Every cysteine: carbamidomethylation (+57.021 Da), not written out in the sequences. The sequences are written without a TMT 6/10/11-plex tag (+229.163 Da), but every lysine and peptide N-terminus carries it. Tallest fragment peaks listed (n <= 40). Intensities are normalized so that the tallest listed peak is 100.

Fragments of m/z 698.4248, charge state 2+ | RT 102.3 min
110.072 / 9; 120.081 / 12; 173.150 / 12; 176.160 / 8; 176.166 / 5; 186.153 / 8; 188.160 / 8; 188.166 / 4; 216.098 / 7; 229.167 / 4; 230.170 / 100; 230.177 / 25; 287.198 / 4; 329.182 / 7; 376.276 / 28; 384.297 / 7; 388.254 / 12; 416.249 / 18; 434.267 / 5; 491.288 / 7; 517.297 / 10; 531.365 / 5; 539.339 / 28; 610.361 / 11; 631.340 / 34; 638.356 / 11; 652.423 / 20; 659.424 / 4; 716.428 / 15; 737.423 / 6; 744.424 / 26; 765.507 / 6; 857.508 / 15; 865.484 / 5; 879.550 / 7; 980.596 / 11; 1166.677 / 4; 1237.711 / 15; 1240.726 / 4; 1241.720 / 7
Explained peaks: 376.276 -> y1 +K, 539.339 -> y2 +Y, 652.423 -> y3 +L, 765.507 -> y4 +L, 879.550 -> y5 +N, 980.596 -> y6 +T, 416.249 -> b1 +W, 517.297 -> b2 +T, 631.340 -> b3 +N, 744.424 -> b4 +L, 857.508 -> b5 +L, 388.254 -> a1, 716.428 -> a4, 216.098 -> internal TN, 329.182 -> internal TNL, 230.170 -> tag ion
Peptide: WTNLLYK, very high
Modified residues: only the fixed ones
Theoretical neutral mass: 1394.8328 Da
Mass error: +1.6 ppm
Explained intensity: 64%
Backbone bonds with an ion: 6 of 6
Organism: Homo sapiens
Order not shown by the fragments: none

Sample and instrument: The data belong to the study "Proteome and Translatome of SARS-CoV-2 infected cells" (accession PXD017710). The sample analysed here came from Homo sapiens. The peptides result from digestion with trypsin. Tandem mass spectra were obtained on Q Exactive HF by means of HCD fragmentation.